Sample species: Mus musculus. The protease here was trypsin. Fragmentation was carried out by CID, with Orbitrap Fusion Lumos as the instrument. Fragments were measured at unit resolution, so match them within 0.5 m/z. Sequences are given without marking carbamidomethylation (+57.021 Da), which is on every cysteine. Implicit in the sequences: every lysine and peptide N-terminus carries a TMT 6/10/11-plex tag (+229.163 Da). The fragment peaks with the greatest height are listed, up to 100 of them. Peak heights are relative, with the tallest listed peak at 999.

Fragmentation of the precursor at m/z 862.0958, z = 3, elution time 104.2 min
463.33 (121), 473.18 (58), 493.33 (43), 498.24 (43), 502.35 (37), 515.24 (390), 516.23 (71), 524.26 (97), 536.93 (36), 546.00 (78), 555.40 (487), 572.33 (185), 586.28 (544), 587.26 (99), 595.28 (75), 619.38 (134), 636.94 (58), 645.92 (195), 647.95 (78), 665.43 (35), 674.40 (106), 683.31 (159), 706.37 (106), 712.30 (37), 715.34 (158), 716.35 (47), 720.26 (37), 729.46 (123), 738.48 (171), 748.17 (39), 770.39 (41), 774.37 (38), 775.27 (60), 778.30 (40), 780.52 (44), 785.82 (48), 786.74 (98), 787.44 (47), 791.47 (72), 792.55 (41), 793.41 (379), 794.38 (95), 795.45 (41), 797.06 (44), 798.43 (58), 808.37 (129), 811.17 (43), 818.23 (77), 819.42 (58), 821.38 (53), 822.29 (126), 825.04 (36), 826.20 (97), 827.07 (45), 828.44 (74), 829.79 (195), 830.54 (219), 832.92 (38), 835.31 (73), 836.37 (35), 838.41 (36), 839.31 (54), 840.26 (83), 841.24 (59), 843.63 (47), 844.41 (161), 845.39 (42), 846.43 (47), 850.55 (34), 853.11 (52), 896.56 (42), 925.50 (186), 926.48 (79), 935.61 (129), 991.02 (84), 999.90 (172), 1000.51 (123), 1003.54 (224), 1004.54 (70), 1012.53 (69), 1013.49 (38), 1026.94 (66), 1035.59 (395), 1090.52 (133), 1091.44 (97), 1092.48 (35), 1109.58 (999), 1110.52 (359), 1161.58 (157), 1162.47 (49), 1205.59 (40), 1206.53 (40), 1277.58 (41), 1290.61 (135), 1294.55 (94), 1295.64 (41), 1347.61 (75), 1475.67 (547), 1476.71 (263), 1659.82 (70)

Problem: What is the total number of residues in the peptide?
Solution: 24 amino acid residues.

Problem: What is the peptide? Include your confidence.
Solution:
#1 SSSGASSPLSAEGQPSPLEAPNER [99%]

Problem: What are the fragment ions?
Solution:
- 1109.58: y10
- 1475.67: b14
- 586.28: y5
- 555.40: y10^2
- 1035.59: b20^2
- 515.24: y4
- 793.41: b7
- 1110.52: y10 iso1
- 1476.71: b14 iso1
- 1003.54: b9
- 830.54: b16^2
- 645.92: b12^2
- 925.50: y8
- 999.90: b19^2
- 738.48: b14^2
- 715.34: y6
- 1161.58: b11
- 1290.61: b12
- 619.38: b5 or y11^2
- 1090.52: b10
- 935.61: b18^2
- 729.46: b14-H2O^2
- 463.33: a3 or y8^2
- 674.40: b13^2
- 706.37: b6
- 587.26: y5 iso1
- 786.74: b15^2
- 1091.44: b10 iso1
- 794.38: b7 iso1
- 1294.55: y12
- 991.02: b19-H2O^2
- 647.95: y12^2
- 1347.61: b13
- 828.44: y7
- 791.47: y15^2
- 516.23: y4 iso1
- 1659.82: b16
- 1004.54: b9 iso1
- 1012.53: y9
- 1162.47: b11 iso1
- 716.35: y6 iso1
- 498.24: y4-NH3
- 896.56: y17^2
- 1277.58: y12-NH3
- 1295.64: y12 iso1
- 1205.59: b23^2
- 1013.49: y9 iso1
- 712.30: y13^2

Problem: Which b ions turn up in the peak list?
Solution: b6, b7, b9, b10, b11, b12, b13, b14, b15, b16, b18, b19, b20 and b23.

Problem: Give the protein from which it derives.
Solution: Kinesin-like protein KIF1A (Kif1a, P33173), residues 1429 to 1452.